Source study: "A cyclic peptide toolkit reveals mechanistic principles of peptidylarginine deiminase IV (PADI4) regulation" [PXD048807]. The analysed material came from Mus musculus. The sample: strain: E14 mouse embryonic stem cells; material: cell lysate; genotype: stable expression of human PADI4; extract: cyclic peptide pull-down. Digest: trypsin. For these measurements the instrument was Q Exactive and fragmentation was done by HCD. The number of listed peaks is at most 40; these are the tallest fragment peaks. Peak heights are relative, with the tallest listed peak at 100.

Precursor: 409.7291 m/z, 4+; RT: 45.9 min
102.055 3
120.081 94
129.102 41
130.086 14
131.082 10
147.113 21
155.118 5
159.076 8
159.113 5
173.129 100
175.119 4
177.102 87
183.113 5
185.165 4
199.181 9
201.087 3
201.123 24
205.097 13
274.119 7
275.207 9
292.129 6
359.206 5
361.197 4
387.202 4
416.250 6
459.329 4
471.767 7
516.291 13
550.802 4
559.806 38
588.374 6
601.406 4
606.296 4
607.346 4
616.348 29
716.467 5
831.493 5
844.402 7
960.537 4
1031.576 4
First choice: GFSLLSAEDKEALKK
Confidence: near certain, 99%
Mods: none | Elemental formula: C73H122N18O24 | Precursor error: -0.4 ppm | From protein: Poly [ADP-ribose] polymerase 1 (Parp1, P11103) | Taxon: Mus musculus | Residues the ladder does not order: G1-F2, A12-L13
Identified fragments: 147.113 y1 | 275.207 y2 | 459.329 y4 | 588.374 y5 | 716.467 y6 | 831.493 y7 | 416.250 y7++ | 960.537 y8 | 1031.576 y9 | 516.291 y9++ | 559.806 y10++ | 616.348 y11++ | 205.097 b2 | 292.129 b3 | 129.102 y1-H2O | 130.086 y1-NH3 | 471.767 y8-H2O++ | 550.802 y10-H2O++ | 607.346 y11-H2O++ | 274.119 b3-H2O | 387.202 b4-H2O | 177.102 a2 | 131.082 int(SA-CO) | 159.076 int(SA) | 173.129 int(SL-CO) | 183.113 int(SL-H2O) | 201.087 int(AE) | 201.123 int(SL) | 102.055 imm E | 120.081 imm F